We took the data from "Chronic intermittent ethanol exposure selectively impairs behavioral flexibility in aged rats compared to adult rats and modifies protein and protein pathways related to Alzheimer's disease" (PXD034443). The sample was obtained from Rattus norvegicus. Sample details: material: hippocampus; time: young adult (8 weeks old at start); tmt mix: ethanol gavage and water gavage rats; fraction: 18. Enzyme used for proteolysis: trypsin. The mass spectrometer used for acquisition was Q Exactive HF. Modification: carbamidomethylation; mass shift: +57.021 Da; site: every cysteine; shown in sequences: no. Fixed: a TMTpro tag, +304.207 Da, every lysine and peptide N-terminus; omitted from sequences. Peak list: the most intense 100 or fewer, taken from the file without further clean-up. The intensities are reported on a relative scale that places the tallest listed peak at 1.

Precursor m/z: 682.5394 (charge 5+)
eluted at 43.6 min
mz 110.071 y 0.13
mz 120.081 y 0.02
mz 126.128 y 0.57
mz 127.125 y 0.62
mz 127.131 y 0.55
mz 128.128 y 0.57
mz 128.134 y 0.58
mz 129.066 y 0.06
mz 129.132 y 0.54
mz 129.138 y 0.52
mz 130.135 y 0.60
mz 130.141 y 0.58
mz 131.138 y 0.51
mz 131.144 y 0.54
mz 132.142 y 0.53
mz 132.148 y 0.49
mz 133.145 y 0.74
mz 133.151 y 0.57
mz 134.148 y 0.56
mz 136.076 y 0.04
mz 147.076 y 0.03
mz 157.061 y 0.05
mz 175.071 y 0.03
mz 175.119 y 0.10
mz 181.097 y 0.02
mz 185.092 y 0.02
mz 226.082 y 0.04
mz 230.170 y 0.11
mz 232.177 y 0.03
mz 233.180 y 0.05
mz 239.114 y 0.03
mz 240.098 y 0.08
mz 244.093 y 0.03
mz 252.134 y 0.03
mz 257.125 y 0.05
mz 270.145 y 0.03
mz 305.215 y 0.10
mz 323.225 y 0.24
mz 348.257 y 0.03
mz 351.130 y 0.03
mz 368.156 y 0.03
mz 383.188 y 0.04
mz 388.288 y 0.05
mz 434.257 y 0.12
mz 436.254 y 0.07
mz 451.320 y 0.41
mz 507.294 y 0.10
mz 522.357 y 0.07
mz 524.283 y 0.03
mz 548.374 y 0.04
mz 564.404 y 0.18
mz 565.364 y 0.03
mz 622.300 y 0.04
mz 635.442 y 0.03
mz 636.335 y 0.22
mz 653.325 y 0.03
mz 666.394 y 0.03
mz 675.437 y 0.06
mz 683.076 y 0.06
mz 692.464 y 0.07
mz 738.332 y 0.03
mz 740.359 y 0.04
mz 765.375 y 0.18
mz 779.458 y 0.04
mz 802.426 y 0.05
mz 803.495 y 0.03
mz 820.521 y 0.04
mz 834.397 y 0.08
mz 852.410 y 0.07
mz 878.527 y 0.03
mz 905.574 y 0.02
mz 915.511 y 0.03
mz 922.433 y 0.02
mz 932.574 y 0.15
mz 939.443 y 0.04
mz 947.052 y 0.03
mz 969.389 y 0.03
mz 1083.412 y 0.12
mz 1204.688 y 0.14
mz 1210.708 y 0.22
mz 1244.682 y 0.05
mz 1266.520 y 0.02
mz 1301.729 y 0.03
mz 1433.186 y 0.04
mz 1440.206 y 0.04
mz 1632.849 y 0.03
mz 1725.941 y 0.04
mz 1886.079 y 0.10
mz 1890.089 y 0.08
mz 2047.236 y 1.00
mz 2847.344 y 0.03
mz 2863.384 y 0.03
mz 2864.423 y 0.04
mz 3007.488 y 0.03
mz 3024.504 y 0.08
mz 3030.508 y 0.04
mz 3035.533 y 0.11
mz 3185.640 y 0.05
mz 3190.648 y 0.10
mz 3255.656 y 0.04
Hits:
#1 MAEESSSSSSSSSPTAATSQQQQQQLK - 0.90
Molecular formula: C125[13C]14H232N36[15N]4O56S | Theoretical neutral mass: 3407.6608 Da | Precursor error: -0.0 ppm | Backbone bonds with an ion: 11 of 26 | Observed mass: 3407.661 Da
Fragment assignments: 451.320 y1, 564.404 y2, 692.464 y3, 820.521 y4, 1204.688 y7, 436.254 b1, 507.294 b2, 636.335 b3, 765.375 b4, 852.410 b5, 939.443 b6, 675.437 y3-NH3, 803.495 y4-NH3, 834.397 b5-H2O, 252.134 internal PTA-H2O, 270.145 internal PTA, 305.215 whole tag, 126.128 reporter ion, 127.125 reporter ion, 127.131 reporter ion, 128.128 reporter ion, 128.134 reporter ion, 129.132 reporter ion, 129.138 reporter ion, 130.135 reporter ion, 130.141 reporter ion, 131.138 reporter ion, 131.144 reporter ion, 132.142 reporter ion, 132.148 reporter ion, 133.145 reporter ion, 133.151 reporter ion, 134.148 reporter ion